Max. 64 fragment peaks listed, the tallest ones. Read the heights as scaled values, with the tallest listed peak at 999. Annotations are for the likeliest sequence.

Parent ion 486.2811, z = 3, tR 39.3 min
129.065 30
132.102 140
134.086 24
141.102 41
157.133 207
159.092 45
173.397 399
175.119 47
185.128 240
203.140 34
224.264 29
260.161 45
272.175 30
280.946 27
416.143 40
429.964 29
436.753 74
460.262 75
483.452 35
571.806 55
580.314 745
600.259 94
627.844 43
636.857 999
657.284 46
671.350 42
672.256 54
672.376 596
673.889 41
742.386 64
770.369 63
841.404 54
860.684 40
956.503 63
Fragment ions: 175.119 [y1], 460.262 [y3], 436.753 [y7²⁺], 580.314 [y9²⁺], 636.857 [y10²⁺], 672.376 [y11²⁺], 185.128 [b2], 671.350 [y5-NH3], 742.386 [y6-NH3], 571.806 [y9-NH3²⁺], 157.133 [a2], 159.092 [immonium W]
Call: LALWTLALDRER 99%
Theoretical neutral mass: 1455.8198 Da; Precursor mass error: +1.1 ppm; Bonds covered: 6 of 11; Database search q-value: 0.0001; Source protein: Adenylosuccinate lyase (purB, A0A0D8FWF8); Position in protein: 159-170; Precursor neutral mass: 1455.821 Da

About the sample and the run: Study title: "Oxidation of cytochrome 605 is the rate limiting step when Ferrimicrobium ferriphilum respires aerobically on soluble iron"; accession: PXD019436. Sample: Ferrimicrobium acidiphilum DSM 19497. Experimental condition: run type: fraction series; strain: DSM 19497; material: cells; fraction: basic reverse phase fraction 04. Digestion protease: trypsin. The measurements used Orbitrap Fusion as the mass spectrometer and HCD for fragmentation.